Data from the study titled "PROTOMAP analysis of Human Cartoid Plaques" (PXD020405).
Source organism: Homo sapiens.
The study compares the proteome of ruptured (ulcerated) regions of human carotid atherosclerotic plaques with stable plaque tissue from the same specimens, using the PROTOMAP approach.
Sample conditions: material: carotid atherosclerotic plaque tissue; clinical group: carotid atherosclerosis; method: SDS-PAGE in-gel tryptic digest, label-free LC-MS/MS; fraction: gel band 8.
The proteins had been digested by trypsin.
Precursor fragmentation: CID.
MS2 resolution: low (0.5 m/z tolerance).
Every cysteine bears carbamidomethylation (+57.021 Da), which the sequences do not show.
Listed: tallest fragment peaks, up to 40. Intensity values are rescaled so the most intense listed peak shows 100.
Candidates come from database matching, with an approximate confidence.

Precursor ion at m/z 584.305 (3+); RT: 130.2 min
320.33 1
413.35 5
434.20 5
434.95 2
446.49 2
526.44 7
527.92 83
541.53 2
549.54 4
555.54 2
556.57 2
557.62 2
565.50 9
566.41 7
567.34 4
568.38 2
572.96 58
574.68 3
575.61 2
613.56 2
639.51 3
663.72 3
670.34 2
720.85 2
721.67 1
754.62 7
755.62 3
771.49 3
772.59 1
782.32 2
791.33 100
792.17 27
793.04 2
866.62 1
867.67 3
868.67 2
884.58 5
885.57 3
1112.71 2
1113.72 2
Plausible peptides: {"GLGT[-18.0106]DEDTIIDIITHR": "70%", "GLGTD[-18.0106]EDTIIDIITHR": "10%"}
Same sequence; the site is what is uncertain.
Assignments (first sequence):
320.33 1 n/a
413.35 5 y3
434.20 5 n/a
434.95 2 n/a
446.49 2 n/a
526.44 7 y4
527.92 83 y14^3
541.53 2 y9^2
549.54 4 n/a
555.54 2 n/a
556.57 2 n/a
557.62 2 n/a
565.50 9 y15^3
566.41 7 n/a
567.34 4 n/a
568.38 2 n/a
572.96 58 n/a
574.68 3 n/a
575.61 2 n/a
613.56 2 n/a
639.51 3 y5
663.72 3 y11^2
670.34 2 b7
720.85 2 n/a
721.67 1 n/a
754.62 7 y6
755.62 3 y6 isotope
771.49 3 b8
772.59 1 b8 isotope
782.32 2 n/a
791.33 100 y14^2
792.17 27 n/a
793.04 2 n/a
866.62 1 n/a
867.67 3 y7
868.67 2 y7 isotope
884.58 5 b9
885.57 3 b9 isotope
1112.71 2 n/a
1113.72 2 n/a